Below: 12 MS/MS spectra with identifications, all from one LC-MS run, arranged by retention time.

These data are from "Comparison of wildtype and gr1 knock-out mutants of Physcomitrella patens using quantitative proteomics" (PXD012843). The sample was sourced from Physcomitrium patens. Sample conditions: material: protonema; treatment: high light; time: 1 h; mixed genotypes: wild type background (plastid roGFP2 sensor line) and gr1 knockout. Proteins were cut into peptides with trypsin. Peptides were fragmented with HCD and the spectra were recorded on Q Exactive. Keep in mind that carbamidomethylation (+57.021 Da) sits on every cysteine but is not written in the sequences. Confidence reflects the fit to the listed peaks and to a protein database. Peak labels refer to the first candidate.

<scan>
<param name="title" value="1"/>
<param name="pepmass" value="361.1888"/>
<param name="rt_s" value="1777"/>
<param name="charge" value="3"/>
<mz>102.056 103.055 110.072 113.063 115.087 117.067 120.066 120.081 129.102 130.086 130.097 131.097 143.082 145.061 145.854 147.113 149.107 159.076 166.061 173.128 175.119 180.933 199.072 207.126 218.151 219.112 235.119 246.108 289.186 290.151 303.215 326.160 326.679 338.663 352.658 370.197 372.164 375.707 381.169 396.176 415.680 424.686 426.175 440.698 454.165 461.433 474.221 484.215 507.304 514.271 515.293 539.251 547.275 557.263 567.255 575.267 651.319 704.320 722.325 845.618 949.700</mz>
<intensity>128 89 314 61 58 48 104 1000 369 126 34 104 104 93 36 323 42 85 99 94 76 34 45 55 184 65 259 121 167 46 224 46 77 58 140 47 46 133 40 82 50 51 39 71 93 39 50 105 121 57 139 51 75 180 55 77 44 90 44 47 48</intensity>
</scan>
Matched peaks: 102.056: imm(E); 120.081: imm(F); 129.102: y1-H2O; 130.086: y1-NH3; 147.113: y1; 218.151: y2; 289.186: y3; 290.151: FAA internal; 474.221: b4; 547.275: a5; 557.263: b5-H2O; 575.267: b5; 704.320: b6-H2O; 722.325: b6
ID: KSEETFAAAK - 99%

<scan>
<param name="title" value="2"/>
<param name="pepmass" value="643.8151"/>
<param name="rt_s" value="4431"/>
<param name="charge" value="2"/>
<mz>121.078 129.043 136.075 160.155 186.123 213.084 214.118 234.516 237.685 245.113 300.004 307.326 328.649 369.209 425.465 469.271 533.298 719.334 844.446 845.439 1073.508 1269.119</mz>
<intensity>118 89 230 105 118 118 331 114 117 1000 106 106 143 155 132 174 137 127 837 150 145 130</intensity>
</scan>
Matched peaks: 186.123: a2; 214.118: b2; 533.298: y5; 844.446: y8; 1073.508: y10
ID: VNNDPDVGDTLK - 90%

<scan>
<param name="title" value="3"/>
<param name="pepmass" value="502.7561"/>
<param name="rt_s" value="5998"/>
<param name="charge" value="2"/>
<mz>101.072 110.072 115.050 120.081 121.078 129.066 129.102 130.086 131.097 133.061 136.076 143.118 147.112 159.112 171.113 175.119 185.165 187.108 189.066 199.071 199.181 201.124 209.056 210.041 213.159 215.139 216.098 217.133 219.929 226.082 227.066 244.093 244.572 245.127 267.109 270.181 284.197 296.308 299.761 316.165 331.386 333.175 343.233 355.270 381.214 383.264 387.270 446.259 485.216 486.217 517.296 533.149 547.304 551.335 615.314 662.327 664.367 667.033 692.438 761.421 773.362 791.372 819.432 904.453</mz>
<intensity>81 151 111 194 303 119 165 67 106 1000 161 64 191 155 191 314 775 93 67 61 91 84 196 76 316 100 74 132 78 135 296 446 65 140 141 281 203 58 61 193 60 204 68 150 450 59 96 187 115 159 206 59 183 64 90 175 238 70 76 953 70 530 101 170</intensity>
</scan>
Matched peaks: 101.072: imm(Q); 120.081: imm(F); 129.102: y1-H2O; 130.086: y1-NH3; 147.112: y1; 216.098: a2; 226.082: b2-H2O; 227.066: b2-NH3; 244.093: b2; 316.165: PFA internal; 333.175: y3; 381.214: y7++; 446.259: y4; 517.296: y5; 615.314: PFALGE internal; 664.367: y6; 761.421: y7
ID: DQPFALGEK - 99%
Likely interfering peptide: VLEDMQLR (2+, m/z 502.27): 175.119: y1; 213.159: b2; 547.304: y4; 662.327: y5; 791.372: y6; 904.453: y7

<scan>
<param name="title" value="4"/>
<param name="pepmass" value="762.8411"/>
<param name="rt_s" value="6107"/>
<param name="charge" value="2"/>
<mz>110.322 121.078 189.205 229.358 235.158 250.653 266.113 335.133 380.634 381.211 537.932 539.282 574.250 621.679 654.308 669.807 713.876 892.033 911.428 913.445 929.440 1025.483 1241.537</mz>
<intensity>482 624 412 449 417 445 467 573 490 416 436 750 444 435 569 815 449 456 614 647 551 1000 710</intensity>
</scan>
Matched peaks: 266.113: b3-H2O; 381.211: y3; 539.282: y5; 654.308: y6; 669.807: y12++; 1025.483: y9; 1241.537: y11
ID: EGPSEEEIDSASFK - 90%

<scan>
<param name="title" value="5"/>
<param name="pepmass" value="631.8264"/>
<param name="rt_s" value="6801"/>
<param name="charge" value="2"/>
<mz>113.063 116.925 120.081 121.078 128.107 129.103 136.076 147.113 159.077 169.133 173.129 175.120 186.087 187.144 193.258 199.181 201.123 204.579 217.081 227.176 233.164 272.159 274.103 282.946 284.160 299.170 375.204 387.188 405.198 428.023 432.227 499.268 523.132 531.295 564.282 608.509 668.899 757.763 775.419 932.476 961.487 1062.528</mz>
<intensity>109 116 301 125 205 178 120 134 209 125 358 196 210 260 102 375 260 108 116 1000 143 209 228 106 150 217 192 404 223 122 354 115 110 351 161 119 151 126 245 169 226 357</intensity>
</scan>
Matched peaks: 129.103: y1-H2O; 147.113: y1; 173.129: a2; 201.123: b2; 284.160: b3-H2O; 375.204: y3; 432.227: y4; 531.295: y5; 775.419: y7; 961.487: y9; 1062.528: y10
ID: VTTGEMIVGPMK - 99%

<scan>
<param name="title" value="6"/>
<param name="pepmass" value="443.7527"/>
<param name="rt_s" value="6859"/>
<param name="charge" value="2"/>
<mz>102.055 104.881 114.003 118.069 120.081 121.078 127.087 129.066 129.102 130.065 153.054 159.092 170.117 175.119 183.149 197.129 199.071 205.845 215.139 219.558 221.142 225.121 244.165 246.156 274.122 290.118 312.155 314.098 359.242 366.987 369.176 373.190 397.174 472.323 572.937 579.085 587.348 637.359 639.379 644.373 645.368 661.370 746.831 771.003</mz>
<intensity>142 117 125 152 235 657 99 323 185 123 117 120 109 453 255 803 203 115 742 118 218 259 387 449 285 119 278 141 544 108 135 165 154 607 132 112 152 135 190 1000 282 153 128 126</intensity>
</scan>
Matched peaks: 102.055: a1; 175.119: y1; 215.139: a2; 225.121: b2-H2O; 246.156: y2; 359.242: y3; 397.174: b4-H2O; 472.323: y4; 587.348: y5; 644.373: y6
ID: EIGDLLAR - 99%

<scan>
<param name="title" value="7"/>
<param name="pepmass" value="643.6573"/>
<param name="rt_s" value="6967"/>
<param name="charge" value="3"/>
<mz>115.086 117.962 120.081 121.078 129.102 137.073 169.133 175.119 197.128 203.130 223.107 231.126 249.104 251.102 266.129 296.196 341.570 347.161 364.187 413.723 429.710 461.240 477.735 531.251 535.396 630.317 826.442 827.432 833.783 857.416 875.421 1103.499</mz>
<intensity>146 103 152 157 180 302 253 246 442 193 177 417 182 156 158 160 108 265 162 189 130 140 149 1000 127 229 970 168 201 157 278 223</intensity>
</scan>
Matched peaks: 120.081: imm(F); 169.133: PV-CO internal; 175.119: y1; 197.128: PV internal; 266.129: y5++; 296.196: PVV internal; 413.723: y8++; 477.735: b10-H2O++; 531.251: y5; 630.317: y6; 826.442: y8; 857.416: b9-H2O; 875.421: b9
ID: KFGATDGPTPMPVVPGSDR - 90%

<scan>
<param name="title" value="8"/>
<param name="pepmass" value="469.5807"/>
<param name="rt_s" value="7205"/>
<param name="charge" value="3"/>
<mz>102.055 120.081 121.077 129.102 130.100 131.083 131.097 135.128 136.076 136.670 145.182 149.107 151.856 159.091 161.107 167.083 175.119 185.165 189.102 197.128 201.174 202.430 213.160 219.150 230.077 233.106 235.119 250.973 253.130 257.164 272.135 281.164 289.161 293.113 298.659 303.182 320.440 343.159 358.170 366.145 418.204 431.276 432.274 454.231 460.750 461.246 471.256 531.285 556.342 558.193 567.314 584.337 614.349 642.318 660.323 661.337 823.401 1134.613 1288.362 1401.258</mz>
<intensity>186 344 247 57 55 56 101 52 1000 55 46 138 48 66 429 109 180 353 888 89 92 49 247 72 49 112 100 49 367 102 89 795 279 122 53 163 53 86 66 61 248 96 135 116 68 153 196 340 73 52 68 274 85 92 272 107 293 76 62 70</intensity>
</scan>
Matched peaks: 102.055: imm(E); 136.076: imm(Y); 175.119: y1; 272.135: y2-NH3; 289.161: y2; 343.159: DNL internal; 358.170: b3; 418.204: y3; 454.231: b4-NH3; 471.256: b4; 531.285: y4; 556.342: a5; 567.314: b5-NH3; 584.337: b5; 642.318: y5-H2O; 660.323: y5; 823.401: y6
ID: KDNLLYELENR - 99%

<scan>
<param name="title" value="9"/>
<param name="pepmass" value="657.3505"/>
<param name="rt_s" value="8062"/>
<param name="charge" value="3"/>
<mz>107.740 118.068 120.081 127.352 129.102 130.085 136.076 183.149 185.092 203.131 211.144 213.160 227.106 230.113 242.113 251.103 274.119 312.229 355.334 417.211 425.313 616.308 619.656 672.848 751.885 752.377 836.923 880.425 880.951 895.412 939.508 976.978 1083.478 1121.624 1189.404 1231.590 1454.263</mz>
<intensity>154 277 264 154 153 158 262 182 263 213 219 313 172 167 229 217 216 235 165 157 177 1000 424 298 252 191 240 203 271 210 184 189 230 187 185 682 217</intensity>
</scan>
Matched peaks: 120.081: imm(F); 129.102: y1-H2O; 130.085: y1-NH3; 183.149: a2; 211.144: b2; 242.113: PSG internal; 616.308: y11++; 619.656: y18+++; 672.848: y12++; 751.885: y14++; 836.923: y16++; 1231.590: y11
ID: LPSGLSALPESAFRPGNEK - 90%

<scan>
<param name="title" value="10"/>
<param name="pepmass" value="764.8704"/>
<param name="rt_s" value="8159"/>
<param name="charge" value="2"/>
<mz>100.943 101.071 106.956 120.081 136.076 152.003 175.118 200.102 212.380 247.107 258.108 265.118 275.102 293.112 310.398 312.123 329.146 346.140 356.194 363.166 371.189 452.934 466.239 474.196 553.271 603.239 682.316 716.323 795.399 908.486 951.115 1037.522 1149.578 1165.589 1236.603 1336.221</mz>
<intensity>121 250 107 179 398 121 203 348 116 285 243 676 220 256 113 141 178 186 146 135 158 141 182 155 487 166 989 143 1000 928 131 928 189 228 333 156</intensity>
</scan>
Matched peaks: 101.071: imm(Q); 120.081: imm(F); 136.076: imm(Y); 175.118: y1; 200.102: AQ internal; 258.108: QE internal; 265.118: a2; 275.102: b2-H2O; 293.112: b2; 329.146: AQE internal; 346.140: b3-H2O; 363.166: YAQ internal; 371.189: QEL internal; 466.239: y4; 474.196: b4-H2O; 553.271: y5; 603.239: b5-H2O; 682.316: y6; 716.323: b6-H2O; 795.399: y7; 908.486: y8; 1037.522: y9; 1165.589: y10
ID: EYAQELIESGSFR - 99%

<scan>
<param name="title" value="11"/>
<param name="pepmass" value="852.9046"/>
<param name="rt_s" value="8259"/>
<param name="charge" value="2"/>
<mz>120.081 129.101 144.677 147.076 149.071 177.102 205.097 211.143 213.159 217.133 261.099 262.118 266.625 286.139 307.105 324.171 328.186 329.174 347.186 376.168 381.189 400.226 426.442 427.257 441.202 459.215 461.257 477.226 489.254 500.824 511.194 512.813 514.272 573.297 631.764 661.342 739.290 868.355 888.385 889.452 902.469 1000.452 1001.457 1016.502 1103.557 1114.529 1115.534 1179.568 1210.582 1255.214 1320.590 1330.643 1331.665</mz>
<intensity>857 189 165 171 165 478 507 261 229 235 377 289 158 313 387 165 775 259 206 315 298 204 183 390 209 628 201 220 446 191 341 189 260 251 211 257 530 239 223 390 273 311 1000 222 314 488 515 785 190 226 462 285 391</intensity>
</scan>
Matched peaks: 120.081: imm(F); 286.139: b3; 400.226: y3; 514.272: y4; 661.342: y5; 889.452: y7; 1103.557: y9; 1320.590: y11
ID: GDIVGCDVVEFNPQR - 99%
Likely interfering peptide: VLDVVYNASNNELVR (2+, m/z 852.95): 213.159: b2; 328.186: b3; 427.257: b4; 902.469: y8; 1179.568: y10

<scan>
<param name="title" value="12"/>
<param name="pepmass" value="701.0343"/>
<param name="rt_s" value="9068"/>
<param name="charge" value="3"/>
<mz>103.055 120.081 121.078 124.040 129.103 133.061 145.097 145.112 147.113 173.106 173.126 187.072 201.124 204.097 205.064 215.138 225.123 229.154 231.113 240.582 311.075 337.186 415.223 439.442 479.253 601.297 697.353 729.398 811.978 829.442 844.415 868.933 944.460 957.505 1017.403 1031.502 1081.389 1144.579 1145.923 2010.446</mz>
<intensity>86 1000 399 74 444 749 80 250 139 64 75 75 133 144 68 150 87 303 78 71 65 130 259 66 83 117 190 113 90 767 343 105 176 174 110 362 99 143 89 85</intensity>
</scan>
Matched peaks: 120.081: imm(F); 129.103: y1-H2O; 147.113: y1; 201.124: a2; 415.223: y8++; 479.253: b8++; 601.297: PENFL internal; 697.353: b6; 829.442: y8; 844.415: b7; 944.460: y9; 957.505: b8; 1031.502: y10; 1144.579: y11
ID: DLKPENFLLSDPSENAALK - 90%